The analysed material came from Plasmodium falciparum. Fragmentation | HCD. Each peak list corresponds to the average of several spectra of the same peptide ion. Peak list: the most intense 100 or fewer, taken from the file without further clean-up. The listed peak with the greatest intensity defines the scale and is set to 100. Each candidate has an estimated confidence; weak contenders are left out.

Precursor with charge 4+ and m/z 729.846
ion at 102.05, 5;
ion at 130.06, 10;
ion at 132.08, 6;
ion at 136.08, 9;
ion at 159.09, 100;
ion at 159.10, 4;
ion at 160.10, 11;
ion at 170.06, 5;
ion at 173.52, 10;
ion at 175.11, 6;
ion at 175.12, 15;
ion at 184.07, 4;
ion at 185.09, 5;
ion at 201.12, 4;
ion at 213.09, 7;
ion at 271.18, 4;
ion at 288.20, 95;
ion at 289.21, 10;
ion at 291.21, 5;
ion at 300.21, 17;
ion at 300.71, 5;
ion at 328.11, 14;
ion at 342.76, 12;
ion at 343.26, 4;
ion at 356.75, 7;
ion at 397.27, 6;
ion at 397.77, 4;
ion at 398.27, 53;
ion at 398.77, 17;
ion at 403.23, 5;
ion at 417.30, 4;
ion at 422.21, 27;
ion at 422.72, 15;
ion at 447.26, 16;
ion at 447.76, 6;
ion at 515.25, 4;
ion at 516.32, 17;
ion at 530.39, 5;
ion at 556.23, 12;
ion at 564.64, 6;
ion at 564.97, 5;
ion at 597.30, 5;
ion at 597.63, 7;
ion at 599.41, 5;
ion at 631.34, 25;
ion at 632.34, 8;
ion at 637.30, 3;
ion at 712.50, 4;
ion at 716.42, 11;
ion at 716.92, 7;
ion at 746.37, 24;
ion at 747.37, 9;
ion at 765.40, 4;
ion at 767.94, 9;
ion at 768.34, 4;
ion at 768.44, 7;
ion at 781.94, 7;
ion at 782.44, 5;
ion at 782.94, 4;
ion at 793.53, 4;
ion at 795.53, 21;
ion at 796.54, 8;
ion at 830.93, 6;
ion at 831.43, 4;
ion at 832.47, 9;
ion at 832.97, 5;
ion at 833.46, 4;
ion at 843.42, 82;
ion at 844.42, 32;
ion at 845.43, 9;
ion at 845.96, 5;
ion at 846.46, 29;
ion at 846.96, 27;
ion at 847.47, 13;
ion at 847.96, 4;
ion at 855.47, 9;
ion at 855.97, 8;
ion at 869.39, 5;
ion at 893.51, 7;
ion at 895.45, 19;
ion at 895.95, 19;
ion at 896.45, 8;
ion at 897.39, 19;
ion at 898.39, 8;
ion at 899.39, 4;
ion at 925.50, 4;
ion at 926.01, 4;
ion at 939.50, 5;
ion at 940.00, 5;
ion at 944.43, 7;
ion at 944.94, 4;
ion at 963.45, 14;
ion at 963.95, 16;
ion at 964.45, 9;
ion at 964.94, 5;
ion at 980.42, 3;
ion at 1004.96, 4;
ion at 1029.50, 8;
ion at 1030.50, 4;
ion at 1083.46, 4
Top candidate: [iTRAQ4plex]-K[iTRAQ4plex]IS[Phospho]IT[Phospho]PPRDNGMEWPDDLDLR 99%
PTMs: an iTRAQ 4-plex tag on the N-terminus, an iTRAQ 4-plex tag on K1, phosphorylation on S3 and phosphorylation on T5 | Chemical formula: C115[13C]6H196N32[15N]2O43P2S | Theoretical neutral mass: 2915.3533 Da | Explained intensity: 63% | Bonds covered: 11 of 20 | Order taken from the database: S3-T5, P6-E13
Fragment annotation: 175.12: y1; 288.20: y2; 403.23: y3; 516.32: y4; 631.34: y5; 746.37: y6; 843.42: y7; 422.21: y7++; 1029.50: y8; 515.25: y8++; 963.45: y16++; 417.30: b1; 530.39: b2; 944.43: b13++; 271.18: y2-NH3; 1004.96: y17-H3PO4++; 599.41: b3-H3PO4; 300.21: b3-H3PO4++; 712.50: b4-H3PO4; 356.75: b4-H3PO4++; 893.51: b5-H3PO4; 447.26: b5-H3PO4++; 765.40: b11-H3PO4++; 830.93: b12-H3PO4++; 895.45: b13-H3PO4++; 185.09: int PD-CO; 213.09: int PD; 328.11: int PDD; 556.23: int PDDLD; 637.30: int PPRDNG; 102.05: imm. E; 159.09: imm. W; 160.10: imm. W isotope; 289.21: y2 isotope; 300.71: b3-H3PO4++ isotope; 422.72: y7++ isotope; 447.76: b5-H3PO4++ isotope; 632.34: y5 isotope; 747.37: y6 isotope; 831.43: b12-H3PO4++ isotope; 844.42: y7 isotope; 845.43: y7 2nd isotope; 895.95: b13-H3PO4++ isotope; 896.45: b13-H3PO4++ 2nd isotope; 944.94: b13++ isotope; 963.95: y16++ isotope; 964.45: y16++ 2nd isotope; 964.94: y16++ 3rd isotope; 1030.50: y8 isotope